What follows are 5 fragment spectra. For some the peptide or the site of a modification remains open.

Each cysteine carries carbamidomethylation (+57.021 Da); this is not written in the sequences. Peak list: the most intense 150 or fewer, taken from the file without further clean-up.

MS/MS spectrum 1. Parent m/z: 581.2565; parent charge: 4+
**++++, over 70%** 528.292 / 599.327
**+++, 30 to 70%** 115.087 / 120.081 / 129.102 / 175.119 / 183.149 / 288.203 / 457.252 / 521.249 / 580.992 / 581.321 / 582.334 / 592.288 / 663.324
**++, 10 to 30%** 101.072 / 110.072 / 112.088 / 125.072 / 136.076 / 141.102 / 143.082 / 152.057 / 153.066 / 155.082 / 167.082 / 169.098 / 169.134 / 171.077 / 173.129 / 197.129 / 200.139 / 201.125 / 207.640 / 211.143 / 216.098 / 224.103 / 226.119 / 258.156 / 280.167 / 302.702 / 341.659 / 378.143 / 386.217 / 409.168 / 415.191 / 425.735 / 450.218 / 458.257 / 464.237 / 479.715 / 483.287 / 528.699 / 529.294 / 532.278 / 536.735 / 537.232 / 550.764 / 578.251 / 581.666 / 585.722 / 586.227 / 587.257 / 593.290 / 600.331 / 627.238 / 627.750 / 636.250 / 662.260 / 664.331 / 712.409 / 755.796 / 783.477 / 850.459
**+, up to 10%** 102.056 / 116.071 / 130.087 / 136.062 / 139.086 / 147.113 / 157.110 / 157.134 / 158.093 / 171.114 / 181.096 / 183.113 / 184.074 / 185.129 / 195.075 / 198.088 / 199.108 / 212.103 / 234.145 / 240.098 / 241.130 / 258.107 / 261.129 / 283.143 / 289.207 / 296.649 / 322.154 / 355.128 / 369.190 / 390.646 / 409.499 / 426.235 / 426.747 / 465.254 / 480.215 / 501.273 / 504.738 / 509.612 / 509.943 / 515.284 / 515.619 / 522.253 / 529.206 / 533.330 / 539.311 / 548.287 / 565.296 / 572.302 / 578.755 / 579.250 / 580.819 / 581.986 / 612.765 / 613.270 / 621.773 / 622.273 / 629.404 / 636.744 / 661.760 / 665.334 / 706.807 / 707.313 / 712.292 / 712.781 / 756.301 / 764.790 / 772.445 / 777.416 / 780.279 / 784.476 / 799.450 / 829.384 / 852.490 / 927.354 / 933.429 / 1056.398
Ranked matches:
#1 TRS(+79.97)HM(+15.99)AFENTSTSIAAAQM(+15.99)R [0.90]
#2 T(+79.97)RSHM(+15.99)AFENTSTSIAAAQM(+15.99)R [0.10]
Same sequence; the site is what is uncertain.
Ion assignments, taking the likeliest candidate: 599.327 y(6)-CH4SO+ | 528.292 y(5)-CH4SO+ | 175.119 y(1)+ | 663.324 y(6)+ | 120.081 immonium F | 457.252 y(4)-CH4SO+ | 592.288 y(5)+ | 521.249 y(4)+ | 585.722 b(9)++ | 600.331 y(6)-CH4SO+ isotope | 528.699 b(8)++ | 110.072 immonium H | 664.331 y(6)+ isotope | 627.238 b(10)-H2O++ | 529.294 y(5)-CH4SO+ isotope | 386.217 y(3)-CH4SO+ | 627.750 b(10)-H2O++ isotope | 636.250 b(10)++ | 537.232 b(9)-H3PO4++ isotope | 450.218 y(3)+ | 464.237 b(4)-H3PO4+ | 479.715 b(8)-H3PO4++ | 536.735 b(9)-H3PO4++ | 112.088 immonium R-NH3 | 153.066 y(2)-NH3++ | 101.072 immonium Q | 258.156 b(2)+ | 593.290 y(5)+ isotope | 712.409 y(7)-CH4SO+ | 587.257 b(10)-H3PO4++ | 341.659 b(6)-H3PO4++ | 586.227 b(9)++ isotope | 458.257 y(4)-CH4SO+ isotope | 415.191 b(7)-H3PO4++ | 241.130 b(2)-NH3+ | 158.093 y(1)-NH3+ | 799.450 y(8)-CH4SO+ | 636.744 b(10)++ isotope | 261.129 y(4)++ | 665.334 y(6)+ 2nd isotope | 522.253 y(4)+ isotope | 480.215 b(8)-H3PO4++ isotope | 390.646 b(6)++ | 529.206 b(8)++ isotope | 780.279 b(6)+ | 102.056 immonium E | 322.154 y(2)+ | 1056.398 b(8)+ | 927.354 b(7)+ | 355.128 b(5)++ | 296.649 y(5)++ | 829.384 b(7)-H3PO4+ | 157.110 y(1)-H2O+ | 764.790 b(13)-H2O++

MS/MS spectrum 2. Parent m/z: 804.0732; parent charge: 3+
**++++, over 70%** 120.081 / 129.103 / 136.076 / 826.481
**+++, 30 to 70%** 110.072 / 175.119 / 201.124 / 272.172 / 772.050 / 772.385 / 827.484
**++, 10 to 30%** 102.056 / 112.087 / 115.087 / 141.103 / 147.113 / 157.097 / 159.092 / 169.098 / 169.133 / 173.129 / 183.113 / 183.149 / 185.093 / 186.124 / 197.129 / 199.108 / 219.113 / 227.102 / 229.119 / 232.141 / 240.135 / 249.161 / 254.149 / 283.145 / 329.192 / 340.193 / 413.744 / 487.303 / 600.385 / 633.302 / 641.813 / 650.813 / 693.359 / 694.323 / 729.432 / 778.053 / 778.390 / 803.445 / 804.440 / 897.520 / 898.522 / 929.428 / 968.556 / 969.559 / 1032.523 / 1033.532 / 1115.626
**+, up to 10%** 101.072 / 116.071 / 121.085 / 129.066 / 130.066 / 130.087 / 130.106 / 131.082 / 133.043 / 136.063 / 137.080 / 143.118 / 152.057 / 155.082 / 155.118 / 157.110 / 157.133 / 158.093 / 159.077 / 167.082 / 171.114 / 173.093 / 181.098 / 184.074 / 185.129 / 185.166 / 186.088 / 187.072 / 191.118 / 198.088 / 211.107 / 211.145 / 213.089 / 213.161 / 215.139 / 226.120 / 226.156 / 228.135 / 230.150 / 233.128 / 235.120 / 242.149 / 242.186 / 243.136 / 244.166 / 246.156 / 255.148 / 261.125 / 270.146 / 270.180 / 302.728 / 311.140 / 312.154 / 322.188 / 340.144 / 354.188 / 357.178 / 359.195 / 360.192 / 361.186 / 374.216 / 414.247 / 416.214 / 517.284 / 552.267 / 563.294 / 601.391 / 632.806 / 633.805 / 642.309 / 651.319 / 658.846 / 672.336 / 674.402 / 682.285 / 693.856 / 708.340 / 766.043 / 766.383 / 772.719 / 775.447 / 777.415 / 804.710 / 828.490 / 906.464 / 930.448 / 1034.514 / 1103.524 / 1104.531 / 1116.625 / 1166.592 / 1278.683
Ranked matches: unidentified

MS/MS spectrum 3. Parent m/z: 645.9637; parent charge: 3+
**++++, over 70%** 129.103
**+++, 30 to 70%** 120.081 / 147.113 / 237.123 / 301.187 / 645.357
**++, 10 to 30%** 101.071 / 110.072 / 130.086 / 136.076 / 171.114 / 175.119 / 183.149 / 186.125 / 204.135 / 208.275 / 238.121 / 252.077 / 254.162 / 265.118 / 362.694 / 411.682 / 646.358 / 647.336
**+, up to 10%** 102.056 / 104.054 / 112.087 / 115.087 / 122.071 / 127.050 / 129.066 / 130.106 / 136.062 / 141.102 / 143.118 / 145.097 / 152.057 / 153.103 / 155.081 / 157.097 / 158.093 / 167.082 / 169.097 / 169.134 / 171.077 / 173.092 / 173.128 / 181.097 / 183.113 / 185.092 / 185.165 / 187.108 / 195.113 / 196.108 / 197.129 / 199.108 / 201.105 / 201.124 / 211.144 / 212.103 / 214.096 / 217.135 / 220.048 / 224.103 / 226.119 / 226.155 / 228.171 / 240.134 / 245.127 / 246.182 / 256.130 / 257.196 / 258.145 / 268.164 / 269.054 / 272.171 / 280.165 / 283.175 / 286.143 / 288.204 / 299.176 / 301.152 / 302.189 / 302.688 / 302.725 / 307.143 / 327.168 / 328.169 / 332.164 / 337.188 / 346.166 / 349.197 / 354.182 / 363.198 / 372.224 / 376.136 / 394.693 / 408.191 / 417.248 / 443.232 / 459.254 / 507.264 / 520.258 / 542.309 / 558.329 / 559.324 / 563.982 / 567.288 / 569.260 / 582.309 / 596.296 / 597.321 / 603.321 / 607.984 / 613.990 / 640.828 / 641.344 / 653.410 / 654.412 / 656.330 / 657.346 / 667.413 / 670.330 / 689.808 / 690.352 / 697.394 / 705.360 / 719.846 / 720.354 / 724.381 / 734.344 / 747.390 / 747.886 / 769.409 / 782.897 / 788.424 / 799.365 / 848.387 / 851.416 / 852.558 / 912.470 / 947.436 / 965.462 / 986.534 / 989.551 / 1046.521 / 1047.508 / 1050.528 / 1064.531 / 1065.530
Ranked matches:
#1 KKSS(+79.97)PMM(+15.99)PTFM(+15.99)VSAPGK [0.80]
#2 KKSS(+79.97)PM(+15.99)MPTFM(+15.99)VSAPGK [0.10]
Same sequence; the site is what is uncertain.
Ion assignments, taking the likeliest candidate: 129.103 b(2)++ | 301.187 y(3)+ | 147.113 y(1)+ | 120.081 immonium F | 130.086 y(1)-NH3+ | 204.135 y(2)+ | 186.125 y(2)-H2O+ | 238.121 internal SAP-H2O | 641.344 b(6)-H3PO4+ | 372.224 y(4)+ | 302.189 y(3)+ isotope | 986.534 y(10)-CH4SO+ | 240.134 internal VSA-H2O | 705.360 y(7)+ | 226.119 internal APG | 187.108 y(2)-NH3+ | 283.175 y(3)-H2O+ | 104.054 immonium M | 558.329 y(6)+ | 258.145 internal VSA | 788.424 y(8)-CH4SO+ | 394.693 b(7)-H3PO4++ | 459.254 y(5)+ | 1050.528 y(10)+ | 376.136 internal PMM(+15.99) | 257.196 b(2)+ | 256.130 internal SAP | 559.324 y(6)+ isotope

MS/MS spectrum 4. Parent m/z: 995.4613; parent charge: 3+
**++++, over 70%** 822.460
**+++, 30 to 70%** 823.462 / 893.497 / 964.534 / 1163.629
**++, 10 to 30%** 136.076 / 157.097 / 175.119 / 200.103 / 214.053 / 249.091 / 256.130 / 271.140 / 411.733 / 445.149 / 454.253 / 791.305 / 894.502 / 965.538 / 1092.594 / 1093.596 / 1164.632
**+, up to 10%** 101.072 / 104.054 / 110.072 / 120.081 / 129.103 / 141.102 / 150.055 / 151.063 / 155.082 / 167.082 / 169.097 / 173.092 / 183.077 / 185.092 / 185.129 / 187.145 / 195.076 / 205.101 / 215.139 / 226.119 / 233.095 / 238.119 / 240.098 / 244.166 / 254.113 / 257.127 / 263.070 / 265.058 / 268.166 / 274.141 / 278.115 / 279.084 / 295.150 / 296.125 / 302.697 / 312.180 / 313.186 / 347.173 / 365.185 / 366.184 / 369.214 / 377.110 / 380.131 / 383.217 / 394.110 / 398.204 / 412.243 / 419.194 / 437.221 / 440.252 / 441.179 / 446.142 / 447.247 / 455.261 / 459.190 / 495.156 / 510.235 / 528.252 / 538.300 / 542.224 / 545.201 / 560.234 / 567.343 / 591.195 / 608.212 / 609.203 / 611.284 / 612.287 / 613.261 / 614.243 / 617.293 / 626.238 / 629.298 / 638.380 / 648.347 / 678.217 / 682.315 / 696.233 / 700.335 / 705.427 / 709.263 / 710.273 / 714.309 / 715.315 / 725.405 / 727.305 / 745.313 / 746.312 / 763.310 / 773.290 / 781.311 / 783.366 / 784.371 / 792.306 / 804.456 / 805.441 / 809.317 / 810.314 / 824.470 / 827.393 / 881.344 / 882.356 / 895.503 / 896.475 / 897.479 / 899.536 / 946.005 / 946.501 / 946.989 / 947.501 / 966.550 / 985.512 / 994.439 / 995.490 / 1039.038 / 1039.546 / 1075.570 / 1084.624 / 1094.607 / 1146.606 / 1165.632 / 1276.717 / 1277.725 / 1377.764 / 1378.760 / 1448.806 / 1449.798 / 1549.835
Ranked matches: none found

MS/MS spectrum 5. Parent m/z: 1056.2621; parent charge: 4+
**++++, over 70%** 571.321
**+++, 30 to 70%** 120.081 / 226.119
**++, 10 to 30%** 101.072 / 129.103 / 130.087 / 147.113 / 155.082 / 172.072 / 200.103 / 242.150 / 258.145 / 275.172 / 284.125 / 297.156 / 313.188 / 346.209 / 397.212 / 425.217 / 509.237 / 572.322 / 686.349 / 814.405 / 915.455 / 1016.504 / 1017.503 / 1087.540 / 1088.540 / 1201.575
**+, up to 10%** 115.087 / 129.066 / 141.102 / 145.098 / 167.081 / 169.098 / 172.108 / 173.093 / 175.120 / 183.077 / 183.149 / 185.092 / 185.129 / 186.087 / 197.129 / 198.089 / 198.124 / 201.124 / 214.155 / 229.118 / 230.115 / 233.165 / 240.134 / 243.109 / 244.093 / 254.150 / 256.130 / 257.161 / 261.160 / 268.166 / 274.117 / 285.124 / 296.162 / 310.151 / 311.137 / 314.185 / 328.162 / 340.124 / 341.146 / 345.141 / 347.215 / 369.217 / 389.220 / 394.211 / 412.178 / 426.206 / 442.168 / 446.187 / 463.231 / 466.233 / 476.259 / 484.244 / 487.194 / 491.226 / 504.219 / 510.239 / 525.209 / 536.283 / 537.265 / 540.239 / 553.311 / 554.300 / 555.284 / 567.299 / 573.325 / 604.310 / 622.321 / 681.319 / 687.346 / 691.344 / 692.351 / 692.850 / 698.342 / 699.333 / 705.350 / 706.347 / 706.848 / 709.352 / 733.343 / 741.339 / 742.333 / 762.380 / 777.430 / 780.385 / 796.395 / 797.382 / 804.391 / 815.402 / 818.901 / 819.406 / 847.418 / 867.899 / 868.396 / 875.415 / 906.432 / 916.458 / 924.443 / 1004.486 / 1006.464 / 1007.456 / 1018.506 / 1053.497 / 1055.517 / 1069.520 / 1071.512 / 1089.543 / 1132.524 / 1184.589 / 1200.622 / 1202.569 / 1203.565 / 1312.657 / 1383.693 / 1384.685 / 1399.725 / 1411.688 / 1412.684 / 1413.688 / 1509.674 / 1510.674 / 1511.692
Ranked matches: no peptide assigned

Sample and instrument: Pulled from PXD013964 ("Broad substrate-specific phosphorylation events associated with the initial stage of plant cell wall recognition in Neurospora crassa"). The specimen is from Neurospora crassa. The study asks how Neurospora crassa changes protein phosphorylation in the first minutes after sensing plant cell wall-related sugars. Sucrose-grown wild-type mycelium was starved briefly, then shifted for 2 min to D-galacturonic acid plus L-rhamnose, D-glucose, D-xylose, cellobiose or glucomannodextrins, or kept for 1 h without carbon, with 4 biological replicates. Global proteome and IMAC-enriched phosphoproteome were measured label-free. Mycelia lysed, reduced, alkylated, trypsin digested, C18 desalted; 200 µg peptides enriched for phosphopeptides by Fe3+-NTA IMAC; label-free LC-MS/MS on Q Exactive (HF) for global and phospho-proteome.